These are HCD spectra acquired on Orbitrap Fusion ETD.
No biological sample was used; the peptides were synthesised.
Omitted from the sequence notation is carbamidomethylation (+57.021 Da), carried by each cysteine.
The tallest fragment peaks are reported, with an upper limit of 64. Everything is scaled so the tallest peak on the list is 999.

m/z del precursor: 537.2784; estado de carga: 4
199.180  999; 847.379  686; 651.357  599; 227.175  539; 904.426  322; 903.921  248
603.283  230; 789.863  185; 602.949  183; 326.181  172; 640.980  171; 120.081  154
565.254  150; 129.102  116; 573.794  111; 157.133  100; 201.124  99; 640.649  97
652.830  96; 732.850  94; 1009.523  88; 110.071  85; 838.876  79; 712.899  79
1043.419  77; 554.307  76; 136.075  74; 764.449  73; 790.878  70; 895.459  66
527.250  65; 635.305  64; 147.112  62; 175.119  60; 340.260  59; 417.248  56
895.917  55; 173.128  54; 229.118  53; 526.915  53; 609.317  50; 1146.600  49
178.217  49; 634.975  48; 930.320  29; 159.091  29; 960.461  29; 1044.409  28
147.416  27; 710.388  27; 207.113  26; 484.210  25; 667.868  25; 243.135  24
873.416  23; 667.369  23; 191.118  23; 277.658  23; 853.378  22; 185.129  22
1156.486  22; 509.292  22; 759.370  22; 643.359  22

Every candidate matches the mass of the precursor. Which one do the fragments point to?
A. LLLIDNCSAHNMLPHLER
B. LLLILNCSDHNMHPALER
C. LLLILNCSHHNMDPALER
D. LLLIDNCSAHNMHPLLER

Best fit: A
The b and y ions that match come to 23 for A, 10 for B, 10 for C and 20 for D.

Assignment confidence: 99%
Fragment matches: imm. H 110.071, y1 175.119, a2 199.180, int(ID-CO) 201.124, b2 227.175, int(ID) 229.118, int(LE) 243.135, y4 2+ 277.658, y5 2+ 326.181, b3 340.260, y3 417.248, y13 3+ 526.915, y13 3+ isotope 527.250, y4 554.307, y14 3+ 565.254, y9 2+ 573.794, y15 3+ 602.949, y15 3+ isotope 603.283, y10 2+ 609.317, y16 3+ 640.649, y16 3+ isotope 640.980, y5 651.357, y11 2+ 652.830, y12 2+ 732.850, y6 764.449, y13 2+ 789.863, y14-NH3 2+ 838.876, y14 2+ 847.379, y15 2+ 903.921, y15 2+ isotope 904.426, y16 2+ 960.461, y8 1009.523, y9 1146.600